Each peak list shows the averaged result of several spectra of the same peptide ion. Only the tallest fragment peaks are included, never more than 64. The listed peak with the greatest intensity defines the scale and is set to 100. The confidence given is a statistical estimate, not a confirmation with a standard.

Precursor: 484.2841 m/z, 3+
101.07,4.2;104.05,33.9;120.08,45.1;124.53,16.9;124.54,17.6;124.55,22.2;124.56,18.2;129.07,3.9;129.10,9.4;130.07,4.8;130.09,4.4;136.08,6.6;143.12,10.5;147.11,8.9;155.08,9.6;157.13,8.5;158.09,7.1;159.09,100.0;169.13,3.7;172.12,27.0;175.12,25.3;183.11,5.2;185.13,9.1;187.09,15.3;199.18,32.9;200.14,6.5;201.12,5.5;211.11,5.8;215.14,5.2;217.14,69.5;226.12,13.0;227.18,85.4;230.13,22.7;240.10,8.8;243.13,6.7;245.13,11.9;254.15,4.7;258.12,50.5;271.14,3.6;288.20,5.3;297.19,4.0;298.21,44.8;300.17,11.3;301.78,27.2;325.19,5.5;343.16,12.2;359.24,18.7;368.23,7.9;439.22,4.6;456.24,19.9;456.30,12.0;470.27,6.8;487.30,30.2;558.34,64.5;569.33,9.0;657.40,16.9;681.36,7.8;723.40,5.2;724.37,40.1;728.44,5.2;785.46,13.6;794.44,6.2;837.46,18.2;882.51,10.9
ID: INLDIPGAVAQALR
P(correct): 98%
Modifications: none
Explained intensity: 26%
Ions assigned:
| m/z | ion |
|---|---|
| 101.07 | imm(Q) |
| 158.09 | y1-NH3 |
| 175.12 | y1 |
| 200.14 | a2 |
| 211.11 | b2-NH3 |
| 226.12 | int. PGA |
| 271.14 | int. AQA |
| 288.20 | y2 |
| 325.19 | int. PGAV |
| 343.16 | int. NLD |
| 359.24 | y3 |
| 439.22 | b4-NH3 |
| 456.24 | b4 |
| 470.27 | y4-NH3 |
| 487.30 | y4 |
| 558.34 | y5 |
| 569.33 | b5 |
| 657.40 | y6 |
| 723.40 | b7 |
| 728.44 | y7 |
| 785.46 | y8 |
| 794.44 | b8 |
| 882.51 | y9 |

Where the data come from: The sample derives from Escherichia coli. MS/MS fragmentation: HCD.